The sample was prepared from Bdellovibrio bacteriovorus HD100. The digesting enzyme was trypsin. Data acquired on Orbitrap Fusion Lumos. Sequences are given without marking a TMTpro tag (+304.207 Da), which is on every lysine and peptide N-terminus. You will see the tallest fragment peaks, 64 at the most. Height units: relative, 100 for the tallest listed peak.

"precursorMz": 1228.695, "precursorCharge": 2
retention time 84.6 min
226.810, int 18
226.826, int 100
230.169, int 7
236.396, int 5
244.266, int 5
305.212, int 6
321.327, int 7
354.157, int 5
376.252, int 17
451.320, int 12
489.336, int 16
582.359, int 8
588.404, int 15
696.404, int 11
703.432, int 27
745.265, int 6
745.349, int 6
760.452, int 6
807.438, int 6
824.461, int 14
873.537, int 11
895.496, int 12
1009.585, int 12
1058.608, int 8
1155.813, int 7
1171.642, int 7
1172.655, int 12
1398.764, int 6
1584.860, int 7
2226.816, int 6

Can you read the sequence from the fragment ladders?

For the precursor at m/z 1228.695 in charge state 2+, the neutral mass is 2455.375 Da.

y series, C-terminal end first, starting from the mass of water plus a proton (19.018):
y1 451.320: +432.302 = K(+304.21)
y2 582.359: +131.039 = M
y3 696.404: +114.045 = N
y4 824.461: +128.057 = Q
y5 895.496: +71.035 = A
y7 1171.642: +276.146 = perhaps L/I + Y (order unknown)
y? 1398.764: +227.122 = perhaps A + R, or L/I + N, or Q + V (order unknown)
Remaining mass between the last y ion and MH+: 1057.62 = residues not identified by this step

b series, reading in from the N-terminus, initial value a proton (1.007):
b1 376.252: +375.245 = A with the terminal +304.21
b2 489.336: +113.084 = L/I
b3 588.404: +99.068 = V
b4 703.432: +115.028 = D
b5 760.452: +57.020 = G
b6 873.537: +113.085 = L/I
b8 1058.608: +185.071 = perhaps A + N, or G + Q (order unknown)
b? 1172.655: +114.047 = maybe N, or G + G

From b 1172.655, y 1171.642 and the neutral mass: 113.09 = L/I

Sequence with mass gaps: ALVDGL{185.071}{114.047}L{276.146}AQNMK. Leu and Ile weigh the same, so both are written L.

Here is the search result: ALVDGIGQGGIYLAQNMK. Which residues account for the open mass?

Gap 185.071 -> GQ (185.080)
Gap 114.047 -> GG (114.043)
Gap 276.146 -> YL (276.147)
The whole peptide comes to 2455.375 Da, against 2455.375 measured.

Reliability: 0.99
Identified fragments: 703.432 is b4, 376.252 is b1, 489.336 is b2, 588.404 is b3, 824.461 is y4, 1172.655 is b10, 895.496 is y5, 451.320 is y1, 696.404 is y3, 873.537 is b6, 1058.608 is b8, 582.359 is y2, 1171.642 is y7, 305.212 is tag ion, 807.438 is y4-NH3, 760.452 is b5, 1398.764 is y10